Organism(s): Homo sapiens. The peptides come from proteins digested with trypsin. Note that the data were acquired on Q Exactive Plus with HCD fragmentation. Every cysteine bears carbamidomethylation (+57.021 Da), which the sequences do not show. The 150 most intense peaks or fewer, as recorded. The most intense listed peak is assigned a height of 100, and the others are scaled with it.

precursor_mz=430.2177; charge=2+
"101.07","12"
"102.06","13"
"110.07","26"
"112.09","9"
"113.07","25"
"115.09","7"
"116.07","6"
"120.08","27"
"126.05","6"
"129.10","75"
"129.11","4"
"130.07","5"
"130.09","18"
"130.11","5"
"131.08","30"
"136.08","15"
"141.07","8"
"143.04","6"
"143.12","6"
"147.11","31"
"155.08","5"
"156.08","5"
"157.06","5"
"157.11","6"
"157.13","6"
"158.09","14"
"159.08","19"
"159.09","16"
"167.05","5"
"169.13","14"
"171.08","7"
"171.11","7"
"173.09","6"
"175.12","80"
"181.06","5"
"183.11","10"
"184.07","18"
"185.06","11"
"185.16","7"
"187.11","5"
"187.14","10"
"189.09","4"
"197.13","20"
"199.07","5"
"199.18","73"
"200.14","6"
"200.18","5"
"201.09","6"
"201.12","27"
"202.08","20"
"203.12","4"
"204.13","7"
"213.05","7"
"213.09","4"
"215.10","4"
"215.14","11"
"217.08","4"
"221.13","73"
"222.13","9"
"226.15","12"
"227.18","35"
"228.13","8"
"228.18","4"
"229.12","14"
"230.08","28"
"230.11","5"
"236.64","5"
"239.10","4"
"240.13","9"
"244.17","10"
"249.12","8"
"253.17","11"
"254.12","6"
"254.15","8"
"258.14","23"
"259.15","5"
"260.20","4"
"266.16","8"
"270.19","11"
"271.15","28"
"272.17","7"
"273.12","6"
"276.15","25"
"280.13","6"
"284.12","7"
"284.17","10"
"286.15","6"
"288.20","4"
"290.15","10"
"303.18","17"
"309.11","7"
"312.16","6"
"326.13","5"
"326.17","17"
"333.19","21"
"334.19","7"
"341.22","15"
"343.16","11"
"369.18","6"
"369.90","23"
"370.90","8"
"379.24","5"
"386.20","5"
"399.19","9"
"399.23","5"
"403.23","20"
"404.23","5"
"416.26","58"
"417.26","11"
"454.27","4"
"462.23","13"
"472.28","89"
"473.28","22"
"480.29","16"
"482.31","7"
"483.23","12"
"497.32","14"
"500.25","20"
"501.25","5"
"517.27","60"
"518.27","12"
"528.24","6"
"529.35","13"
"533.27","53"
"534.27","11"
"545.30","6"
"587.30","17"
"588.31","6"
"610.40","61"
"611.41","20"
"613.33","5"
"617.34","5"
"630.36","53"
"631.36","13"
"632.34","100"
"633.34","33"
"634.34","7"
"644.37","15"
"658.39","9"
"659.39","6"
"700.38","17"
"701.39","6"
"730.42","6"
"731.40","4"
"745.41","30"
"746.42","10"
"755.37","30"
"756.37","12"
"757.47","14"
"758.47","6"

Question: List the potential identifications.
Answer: NDLNLDR - 0.95

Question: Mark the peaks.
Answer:
imm. R-NH3: 112.09
imm. R: 129.11
y1-H2O: 157.11
y1-NH3: 158.09
y1: 175.12
a2: 202.08
b2-NH3: 213.05
b2: 230.08
y2-NH3: 273.12
y2: 290.15
b3-NH3: 326.13
b3: 343.16
y3-NH3: 386.20
y3: 403.23
y3 13C: 404.23
y4-NH3: 500.25
y4-NH3 13C: 501.25
y4: 517.27
y5-NH3: 613.33
y5: 630.36
y5 13C: 631.36
Apparently also in the isolation window: TFLRPPK, 2+, precursor 429.77. Ions: y1 147.11, y2 244.17, b2 249.12, y3 341.22, y4 497.32, y5 610.40, y6 757.47